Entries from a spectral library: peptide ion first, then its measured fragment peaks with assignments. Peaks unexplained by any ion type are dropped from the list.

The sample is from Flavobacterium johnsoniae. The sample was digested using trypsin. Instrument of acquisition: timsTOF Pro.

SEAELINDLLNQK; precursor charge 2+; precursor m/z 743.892
(217.081, 20) = b2, (270.104, 5) = b3-18, (288.118, 41) = b3, (314.168, 17) = int AEL, (389.212, 26) = y3, (399.153, 6) = b4-18
(417.162, 70) = b4, (502.251, 32) = a5, (502.295, 12) = y4, (512.234, 27) = b5-18, (530.241, 58) = b5, (535.817, 6) = y9^2
(615.382, 7) = y5, (643.328, 13) = b6, (730.407, 14) = y6, (757.371, 12) = b7, (827.422, 9) = y7-17, (844.453, 98) = y7
(855.376, 5) = b8-17, (872.400, 8) = b8, (957.537, 100) = y8, (1053.591, 6) = y9-17, (1070.625, 46) = y9, (1199.664, 20) = y10
(1270.697, 28) = y11
Match probability: 0.99

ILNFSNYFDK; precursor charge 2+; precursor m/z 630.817
(227.176, 20) = b2, (244.125, 10) = y2-18, (341.216, 57) = b3, (517.733, 11) = y8^2, (572.264, 11) = y4, (622.304, 14) = parent-17^2
(686.307, 12) = y5, (756.305, 14) = y6-17, (773.347, 53) = y6, (920.404, 35) = y7, (1016.441, 26) = y8-18, (1034.456, 100) = y8
(1147.538, 25) = y9
Match probability: 0.99

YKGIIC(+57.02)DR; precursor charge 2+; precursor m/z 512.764
(292.165, 7) = b2, (349.189, 1) = b3, (422.722, 5) = y7-17^2, (450.174, 9) = y3, (546.229, 1) = y4-17, (563.258, 22) = y4
(575.348, 1) = b5, (676.343, 4) = y5, (716.339, 2) = y6-17, (733.366, 100) = y6, (861.462, 30) = y7, (1024.526, 26) = parent
Match probability: 0.99